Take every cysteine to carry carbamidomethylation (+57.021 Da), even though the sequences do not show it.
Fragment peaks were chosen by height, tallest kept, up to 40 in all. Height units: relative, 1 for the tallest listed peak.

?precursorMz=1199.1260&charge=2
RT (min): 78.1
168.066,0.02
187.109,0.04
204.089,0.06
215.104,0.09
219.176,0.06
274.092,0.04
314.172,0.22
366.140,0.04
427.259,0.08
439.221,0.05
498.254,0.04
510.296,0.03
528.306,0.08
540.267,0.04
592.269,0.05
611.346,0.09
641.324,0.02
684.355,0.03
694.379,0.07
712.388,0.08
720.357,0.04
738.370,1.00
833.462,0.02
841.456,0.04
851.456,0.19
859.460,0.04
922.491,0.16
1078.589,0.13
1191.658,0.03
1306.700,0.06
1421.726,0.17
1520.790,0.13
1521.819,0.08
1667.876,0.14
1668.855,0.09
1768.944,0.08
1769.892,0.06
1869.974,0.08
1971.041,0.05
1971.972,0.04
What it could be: {"DVVLTTTFVDDIK(fo)ALPTTYEK": "probable"}
PTMs: formylation on K13
Elemental formula: C109H173N23O37
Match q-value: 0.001
From protein: Complement component C9 (C9, P02748)
Position in protein: 312-332
Fragment annotation: 187.109 [a2], 215.104 [b2], 314.172 [b3], 427.259 [b4], 439.221 [y3], 510.296 [b5-18], 528.306 [b5], 540.267 [y4], 592.269 [int PTTYE], 611.346 [b6-18], 641.324 [y5], 712.388 [b7-18], 720.357 [y6-18], 738.370 [y6], 833.462 [y7-18], 851.456 [y7], 859.460 [b8-18], 922.491 [y8], 1078.589 [y9], 1191.658 [y10], 1306.700 [y11], 1421.726 [y12], 1520.790 [y13], 1667.876 [y14], 1768.944 [y15], 1869.974 [y16], 1971.041 [y17]

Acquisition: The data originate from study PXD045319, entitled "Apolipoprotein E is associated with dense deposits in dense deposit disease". Material from Homo sapiens was analysed. The protease used was trypsin.